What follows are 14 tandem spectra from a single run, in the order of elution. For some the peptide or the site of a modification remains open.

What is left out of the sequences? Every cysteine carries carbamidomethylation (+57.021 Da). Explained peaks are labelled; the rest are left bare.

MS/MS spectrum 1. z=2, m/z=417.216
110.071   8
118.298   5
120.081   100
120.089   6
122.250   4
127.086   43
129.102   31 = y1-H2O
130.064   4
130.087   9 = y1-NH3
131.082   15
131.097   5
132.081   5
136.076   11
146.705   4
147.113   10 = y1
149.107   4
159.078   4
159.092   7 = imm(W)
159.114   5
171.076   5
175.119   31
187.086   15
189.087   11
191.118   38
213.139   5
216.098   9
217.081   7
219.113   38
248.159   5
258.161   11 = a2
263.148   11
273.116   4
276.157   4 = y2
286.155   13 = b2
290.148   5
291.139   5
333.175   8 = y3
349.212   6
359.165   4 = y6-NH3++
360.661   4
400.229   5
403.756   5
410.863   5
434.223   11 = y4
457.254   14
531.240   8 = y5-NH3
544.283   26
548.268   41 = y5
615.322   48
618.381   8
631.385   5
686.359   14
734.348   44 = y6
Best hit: VWNTGEK (high, 90%)
PTMs: none | Intensity explained: 27% | Bond coverage: 6 of 6 | Protein match: GDSL esterase/lipase (LOC112274425, A9T7R2) | Precursor neutral mass: 832.417 Da

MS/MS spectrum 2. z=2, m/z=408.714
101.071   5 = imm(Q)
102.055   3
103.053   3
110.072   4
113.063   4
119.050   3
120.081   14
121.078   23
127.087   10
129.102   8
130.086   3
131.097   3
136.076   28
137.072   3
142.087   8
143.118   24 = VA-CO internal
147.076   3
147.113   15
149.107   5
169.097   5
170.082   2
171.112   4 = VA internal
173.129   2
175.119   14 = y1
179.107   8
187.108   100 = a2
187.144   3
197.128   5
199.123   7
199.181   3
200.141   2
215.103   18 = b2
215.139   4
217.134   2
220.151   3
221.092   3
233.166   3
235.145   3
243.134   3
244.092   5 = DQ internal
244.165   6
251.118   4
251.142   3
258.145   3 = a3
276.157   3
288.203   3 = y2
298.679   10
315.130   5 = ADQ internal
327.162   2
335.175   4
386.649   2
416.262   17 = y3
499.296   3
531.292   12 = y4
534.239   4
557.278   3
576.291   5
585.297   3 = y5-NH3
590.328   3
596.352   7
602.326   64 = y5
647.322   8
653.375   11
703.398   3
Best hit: DVADQIR (high, 85%)
PTMs: none | Intensity explained: 49% | Bond coverage: 5 of 6 | Precursor neutral mass: 815.413 Da

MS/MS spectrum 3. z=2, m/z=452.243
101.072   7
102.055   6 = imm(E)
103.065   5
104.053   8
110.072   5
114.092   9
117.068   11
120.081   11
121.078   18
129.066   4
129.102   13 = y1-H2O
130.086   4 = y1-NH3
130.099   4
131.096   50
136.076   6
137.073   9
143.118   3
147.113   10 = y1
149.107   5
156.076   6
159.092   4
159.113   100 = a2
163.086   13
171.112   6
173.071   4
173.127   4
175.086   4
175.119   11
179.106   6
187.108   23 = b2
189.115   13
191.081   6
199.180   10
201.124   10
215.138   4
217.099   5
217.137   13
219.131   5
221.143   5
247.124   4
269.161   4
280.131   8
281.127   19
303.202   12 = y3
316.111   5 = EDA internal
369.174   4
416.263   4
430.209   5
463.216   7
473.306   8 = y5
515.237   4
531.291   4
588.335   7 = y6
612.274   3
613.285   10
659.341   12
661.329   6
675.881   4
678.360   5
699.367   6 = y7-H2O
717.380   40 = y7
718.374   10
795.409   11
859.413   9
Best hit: SVEDAVGVK (high, 90%)
PTMs: none | Intensity explained: 36% | Bond coverage: 5 of 8 | Protein match: Selenoprotein H (LOC112283891, A0A2K1KHF0) | Precursor neutral mass: 902.471 Da

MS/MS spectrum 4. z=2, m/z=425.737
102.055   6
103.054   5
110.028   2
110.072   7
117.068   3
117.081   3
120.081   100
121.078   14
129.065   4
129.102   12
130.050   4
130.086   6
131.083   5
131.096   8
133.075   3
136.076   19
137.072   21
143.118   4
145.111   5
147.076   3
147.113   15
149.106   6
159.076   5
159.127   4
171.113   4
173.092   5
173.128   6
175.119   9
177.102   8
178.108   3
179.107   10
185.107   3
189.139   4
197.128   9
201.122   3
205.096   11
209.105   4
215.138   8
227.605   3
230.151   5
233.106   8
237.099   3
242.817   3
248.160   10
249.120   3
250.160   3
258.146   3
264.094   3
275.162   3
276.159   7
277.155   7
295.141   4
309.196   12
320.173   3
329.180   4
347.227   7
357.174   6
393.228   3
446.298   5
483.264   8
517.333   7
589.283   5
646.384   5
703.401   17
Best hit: no reliable match
Precursor neutral mass: 849.459 Da

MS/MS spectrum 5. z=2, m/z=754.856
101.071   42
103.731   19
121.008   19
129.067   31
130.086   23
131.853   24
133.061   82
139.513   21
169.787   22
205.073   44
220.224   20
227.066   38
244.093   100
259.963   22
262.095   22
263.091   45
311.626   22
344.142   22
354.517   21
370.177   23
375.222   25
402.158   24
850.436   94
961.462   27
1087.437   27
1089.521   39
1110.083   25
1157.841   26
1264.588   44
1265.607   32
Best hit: no reliable match
Precursor neutral mass: 1507.697 Da

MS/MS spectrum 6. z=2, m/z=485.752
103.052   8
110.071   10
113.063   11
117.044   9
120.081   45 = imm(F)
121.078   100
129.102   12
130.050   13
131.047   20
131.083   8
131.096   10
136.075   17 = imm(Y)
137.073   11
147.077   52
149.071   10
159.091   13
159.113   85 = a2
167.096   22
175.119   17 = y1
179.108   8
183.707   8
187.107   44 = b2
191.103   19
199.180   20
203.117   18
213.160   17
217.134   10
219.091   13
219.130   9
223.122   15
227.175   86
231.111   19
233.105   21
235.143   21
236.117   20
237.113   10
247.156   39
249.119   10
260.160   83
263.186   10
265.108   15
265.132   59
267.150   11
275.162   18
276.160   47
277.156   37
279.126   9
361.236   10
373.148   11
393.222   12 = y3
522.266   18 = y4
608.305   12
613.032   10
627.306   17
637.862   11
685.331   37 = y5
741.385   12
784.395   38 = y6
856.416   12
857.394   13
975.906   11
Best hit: SVVYEAFR (high, 85%)
PTMs: none | Intensity explained: 22% | Bond coverage: 5 of 7 | Precursor neutral mass: 969.489 Da

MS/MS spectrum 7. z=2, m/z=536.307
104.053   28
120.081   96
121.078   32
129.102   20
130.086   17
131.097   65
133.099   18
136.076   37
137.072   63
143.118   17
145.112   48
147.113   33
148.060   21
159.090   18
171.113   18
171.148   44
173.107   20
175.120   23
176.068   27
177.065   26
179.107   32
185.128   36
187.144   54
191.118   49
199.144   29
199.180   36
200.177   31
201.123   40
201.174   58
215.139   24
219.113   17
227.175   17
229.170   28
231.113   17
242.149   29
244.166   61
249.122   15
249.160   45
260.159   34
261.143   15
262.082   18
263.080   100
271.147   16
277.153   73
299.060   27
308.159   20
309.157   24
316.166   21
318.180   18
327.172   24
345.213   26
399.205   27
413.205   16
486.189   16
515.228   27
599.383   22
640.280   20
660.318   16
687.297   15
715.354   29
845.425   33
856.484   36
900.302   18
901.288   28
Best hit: no peptide assigned
Precursor neutral mass: 1070.599 Da

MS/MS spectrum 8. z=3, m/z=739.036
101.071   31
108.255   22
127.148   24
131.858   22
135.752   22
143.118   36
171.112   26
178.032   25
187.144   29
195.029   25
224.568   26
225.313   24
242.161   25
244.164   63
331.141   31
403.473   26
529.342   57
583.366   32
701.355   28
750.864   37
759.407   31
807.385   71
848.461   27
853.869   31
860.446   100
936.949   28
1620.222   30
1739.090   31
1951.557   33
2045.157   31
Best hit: no confident match
Precursor neutral mass: 2214.086 Da

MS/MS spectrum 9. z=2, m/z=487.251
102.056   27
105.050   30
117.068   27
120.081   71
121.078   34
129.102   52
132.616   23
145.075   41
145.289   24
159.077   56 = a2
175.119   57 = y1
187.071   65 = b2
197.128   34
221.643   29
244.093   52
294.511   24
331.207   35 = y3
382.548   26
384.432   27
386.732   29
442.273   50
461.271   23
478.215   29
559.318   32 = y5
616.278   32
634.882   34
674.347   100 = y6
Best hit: DALDIDGVR (high, 90%)
PTMs: none | Intensity explained: 32% | Bond coverage: 5 of 8 | Protein match: HMA domain-containing protein (LOC112277556, A9S8U9) | Precursor neutral mass: 972.487 Da

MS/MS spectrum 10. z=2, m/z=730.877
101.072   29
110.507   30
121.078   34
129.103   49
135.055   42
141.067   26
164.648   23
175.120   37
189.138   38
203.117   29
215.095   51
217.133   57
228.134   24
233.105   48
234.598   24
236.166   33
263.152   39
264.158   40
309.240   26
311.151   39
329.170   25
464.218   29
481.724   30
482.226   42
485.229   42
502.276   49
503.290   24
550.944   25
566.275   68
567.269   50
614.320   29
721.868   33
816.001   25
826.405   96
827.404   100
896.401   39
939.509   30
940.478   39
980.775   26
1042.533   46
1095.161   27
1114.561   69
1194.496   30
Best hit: no reliable match
Precursor neutral mass: 1459.739 Da

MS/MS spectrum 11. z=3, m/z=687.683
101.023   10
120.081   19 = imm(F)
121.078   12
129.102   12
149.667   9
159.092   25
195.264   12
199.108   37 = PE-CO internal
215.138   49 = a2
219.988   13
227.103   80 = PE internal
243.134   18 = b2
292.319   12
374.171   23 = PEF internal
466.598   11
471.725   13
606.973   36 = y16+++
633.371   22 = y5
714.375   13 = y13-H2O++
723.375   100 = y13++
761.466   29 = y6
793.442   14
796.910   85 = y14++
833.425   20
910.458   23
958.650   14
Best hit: ELPEFPSEQAGDKPITFR (high, 90%)
PTMs: none | Intensity explained: 72% | Bond coverage: 5 of 17 | Precursor neutral mass: 2060.027 Da

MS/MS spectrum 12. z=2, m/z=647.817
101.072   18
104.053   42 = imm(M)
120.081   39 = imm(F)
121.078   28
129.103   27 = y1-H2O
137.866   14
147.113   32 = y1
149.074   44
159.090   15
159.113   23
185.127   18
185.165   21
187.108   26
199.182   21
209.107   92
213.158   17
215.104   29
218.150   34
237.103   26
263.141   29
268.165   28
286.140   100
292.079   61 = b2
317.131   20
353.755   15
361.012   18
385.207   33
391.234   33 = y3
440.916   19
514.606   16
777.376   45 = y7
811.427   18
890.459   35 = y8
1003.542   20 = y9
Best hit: MCILGEEAPFK (high, 85%)
PTMs: only the fixed ones | Intensity explained: 32% | Bond coverage: 5 of 10 | Protein match: EF1Bgamma class glutathione S-transferase (EF1Bgamma2, A9RWY6) | Precursor neutral mass: 1293.619 Da

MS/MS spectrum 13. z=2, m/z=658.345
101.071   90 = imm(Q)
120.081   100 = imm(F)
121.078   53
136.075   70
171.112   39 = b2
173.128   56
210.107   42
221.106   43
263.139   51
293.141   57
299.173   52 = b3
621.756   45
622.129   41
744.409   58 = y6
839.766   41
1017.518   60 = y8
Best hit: GLQWSPPEFVR (moderate, 70%)
Precursor neutral mass: 1314.675 Da

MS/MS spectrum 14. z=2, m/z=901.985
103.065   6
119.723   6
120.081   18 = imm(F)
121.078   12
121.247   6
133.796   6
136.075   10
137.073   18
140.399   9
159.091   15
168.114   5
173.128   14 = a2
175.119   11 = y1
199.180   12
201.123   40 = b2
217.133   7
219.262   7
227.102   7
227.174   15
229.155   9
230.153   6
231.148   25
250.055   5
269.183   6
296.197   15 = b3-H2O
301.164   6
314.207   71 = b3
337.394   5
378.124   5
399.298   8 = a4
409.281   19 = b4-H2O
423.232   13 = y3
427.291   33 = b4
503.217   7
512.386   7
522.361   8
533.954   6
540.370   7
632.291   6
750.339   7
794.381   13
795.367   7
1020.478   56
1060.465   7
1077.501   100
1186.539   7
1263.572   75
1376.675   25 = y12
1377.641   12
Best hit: LSILTAESLEEPPTFR (very low, 25%); LSLLNRSSKYSFSSGR with an M+1 precursor (very low, 5%)
The fragments do not clearly separate these candidates.
Precursor neutral mass: 1801.955 Da

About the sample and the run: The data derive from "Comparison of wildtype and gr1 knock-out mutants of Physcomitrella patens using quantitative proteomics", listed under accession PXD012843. The sample derives from Physcomitrium patens. The digest was prepared with trypsin. Instrument used: Q Exactive. Fragmentation used: HCD.